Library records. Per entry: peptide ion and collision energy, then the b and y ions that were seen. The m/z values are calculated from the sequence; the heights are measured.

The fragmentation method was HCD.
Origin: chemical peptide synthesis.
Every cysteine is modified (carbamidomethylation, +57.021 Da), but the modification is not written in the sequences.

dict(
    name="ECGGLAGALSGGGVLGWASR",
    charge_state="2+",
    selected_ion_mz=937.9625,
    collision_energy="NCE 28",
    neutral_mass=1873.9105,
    MZ=[175.119, 262.151, 290.081, 333.188, 347.102, 404.123, 517.208, 519.267, 576.289, 588.245, 645.266, 689.373, 716.303, 788.441, 793.426, 829.387, 845.463, 873.441, 902.484, 916.419, 959.506, 973.441, 1030.462, 1046.538, 1159.622, 1186.552, 1230.659, 1287.680, 1299.636, 1358.718, 1471.802, 1528.823, 1585.844],
    intensity=[70, 140, 100, 300, 20, 90, 170, 110, 410, 190, 90, 280, 240, 60, 40, 150, 120, 40, 210, 60, 639, 10, 10, 999, 649, 50, 260, 819, 30, 480, 30, 20, 40],
    ann=["y(1)", "y(2)", "b(2)", "y(3)", "b(3)", "b(4)", "b(5)", "y(4)", "y(5)", "b(6)", "b(7)", "y(6)", "b(8)", "y(7)", "y(18)++", "b(9)", "y(8)", "y(19)++", "y(9)", "b(10)", "y(10)", "b(11)", "b(12)", "y(11)", "y(12)", "b(14)", "y(13)", "y(14)", "b(15)", "y(15)", "y(16)", "y(17)", "y(18)"]
)

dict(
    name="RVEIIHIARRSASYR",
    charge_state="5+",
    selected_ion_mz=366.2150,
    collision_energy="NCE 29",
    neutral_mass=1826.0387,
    MZ=[175.119, 256.177, 338.182, 360.540, 370.196, 385.219, 406.227, 425.214, 443.921, 481.616, 483.765, 496.251, 498.303, 524.630, 540.307, 583.283, 608.837, 611.388],
    intensity=[30, 160, 10, 100, 10, 460, 999, 10, 719, 180, 30, 10, 170, 40, 40, 20, 20, 20],
    ann=["y(1)", "b(2)", "y(2)", "y(9)+++", "y(6)++", "b(3)", "y(10)+++", "y(3)", "y(11)+++", "y(12)+++", "y(8)++", "y(4)", "b(4)", "y(13)+++", "y(9)++", "y(5)", "y(10)++", "b(5)"]
)

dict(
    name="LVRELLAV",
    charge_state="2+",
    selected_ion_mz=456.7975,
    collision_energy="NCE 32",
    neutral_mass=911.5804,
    MZ=[118.086, 189.123, 213.160, 306.197, 362.739, 369.261, 498.303, 611.388, 700.435, 724.472, 795.509, 799.504],
    intensity=[509, 430, 10, 40, 10, 60, 130, 669, 80, 999, 669, 50],
    ann=["y(1)", "y(2)", "b(2)", "b(5)++", "b(6)++", "b(3)", "b(4)", "b(5)", "y(6)", "b(6)", "b(7)", "y(7)"]
)

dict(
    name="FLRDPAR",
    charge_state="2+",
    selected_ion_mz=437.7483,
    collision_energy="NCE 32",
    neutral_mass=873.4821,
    MZ=[175.119, 261.160, 266.648, 307.672, 343.209, 364.214, 417.261, 458.236, 532.288, 629.341, 700.378],
    intensity=[330, 40, 20, 20, 999, 20, 70, 50, 789, 20, 100],
    ann=["y(1)", "b(2)", "b(4)++", "y(5)++", "y(3)", "y(6)++", "b(3)", "y(4)", "b(4)", "b(5)", "b(6)"]
)

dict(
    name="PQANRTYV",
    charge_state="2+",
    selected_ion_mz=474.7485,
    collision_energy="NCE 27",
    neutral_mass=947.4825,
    MZ=[118.086, 226.119, 281.150, 284.154, 297.156, 334.677, 416.209, 426.222, 538.298, 567.300, 652.341, 668.347, 723.378, 831.411, 851.437],
    intensity=[40, 390, 40, 10, 50, 70, 250, 50, 20, 20, 130, 50, 999, 50, 559],
    ann=["y(1)", "b(2)", "y(2)", "b(5)++", "b(3)", "b(6)++", "b(7)++", "y(7)++", "y(4)", "b(5)", "y(5)", "b(6)", "y(6)", "b(7)", "y(7)"]
)

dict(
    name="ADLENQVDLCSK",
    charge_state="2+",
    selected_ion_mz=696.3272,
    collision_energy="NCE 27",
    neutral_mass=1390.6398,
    MZ=[147.113, 187.071, 234.145, 300.155, 394.175, 429.198, 482.232, 507.260, 543.241, 546.753, 603.295, 622.286, 671.299, 721.355, 770.368, 849.413, 885.395, 963.456, 998.479, 1092.499],
    intensity=[70, 80, 210, 330, 420, 220, 60, 280, 140, 40, 250, 809, 140, 779, 110, 330, 50, 999, 40, 430],
    ann=["y(1)", "b(2)", "y(2)", "b(3)", "y(3)", "b(4)", "y(8)++", "y(4)", "b(5)", "y(9)++", "y(10)++", "y(5)", "b(6)", "y(6)", "b(7)", "y(7)", "b(8)", "y(8)", "b(9)", "y(9)"]
)

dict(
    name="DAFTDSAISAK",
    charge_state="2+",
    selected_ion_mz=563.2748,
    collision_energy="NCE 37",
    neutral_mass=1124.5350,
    MZ=[147.113, 187.071, 218.150, 305.182, 334.140, 418.266, 435.187, 489.303, 576.335, 691.362, 792.410, 939.478],
    intensity=[239, 500, 208, 999, 83, 302, 31, 156, 416, 603, 791, 166],
    ann=["y(1)", "b(2)", "y(2)", "y(3)", "b(3)", "y(4)", "b(4)", "y(5)", "y(6)", "y(7)", "y(8)", "y(9)"]
)

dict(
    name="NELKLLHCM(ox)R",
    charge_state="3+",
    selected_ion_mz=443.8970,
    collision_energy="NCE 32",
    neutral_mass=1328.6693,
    MZ=[175.119, 241.596, 244.093, 310.126, 322.154, 357.177, 366.668, 423.210, 424.753, 482.185, 487.257, 543.799, 598.356, 608.320, 619.244, 711.440, 732.328, 845.412],
    intensity=[257, 27, 607, 716, 54, 230, 324, 688, 40, 742, 985, 999, 40, 270, 959, 67, 783, 500],
    ann=["y(1)", "y(3)++", "b(2)", "y(4)++", "y(2)", "b(3)", "y(5)++", "y(6)++", "b(7)++", "y(3)", "y(7)++", "y(8)++", "b(5)", "y(9)++", "y(4)", "b(6)", "y(5)", "y(6)"]
)

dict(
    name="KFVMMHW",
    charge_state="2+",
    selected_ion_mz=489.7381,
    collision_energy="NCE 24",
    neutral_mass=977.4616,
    MZ=[205.097, 276.171, 342.156, 375.239, 387.693, 425.691, 473.197, 506.280, 604.237, 637.320, 703.305, 774.379, 850.374],
    intensity=[441, 206, 426, 132, 514, 15, 176, 73, 294, 220, 734, 500, 999],
    ann=["y(1)", "b(2)", "y(2)", "b(3)", "b(6)++", "y(6)++", "y(3)", "b(4)", "y(4)", "b(5)", "y(5)", "b(6)", "y(6)"]
)

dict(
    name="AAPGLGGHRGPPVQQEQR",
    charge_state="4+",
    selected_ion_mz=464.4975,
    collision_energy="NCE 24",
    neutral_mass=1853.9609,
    MZ=[143.081, 175.119, 280.643, 303.178, 344.672, 432.220, 442.733, 520.278, 539.285, 560.279, 571.636, 584.323, 595.315, 648.352, 688.337, 723.371, 779.914, 808.424],
    intensity=[100, 20, 20, 50, 30, 80, 10, 20, 40, 200, 999, 30, 20, 20, 80, 50, 20, 40],
    ann=["b(2)", "y(1)", "y(4)++", "y(2)", "y(5)++", "y(3)", "y(7)++", "y(14)+++", "y(15)+++", "y(4)", "y(16)+++", "b(13)++", "y(17)+++", "b(14)++", "y(5)", "y(13)++", "y(14)++", "y(15)++"]
)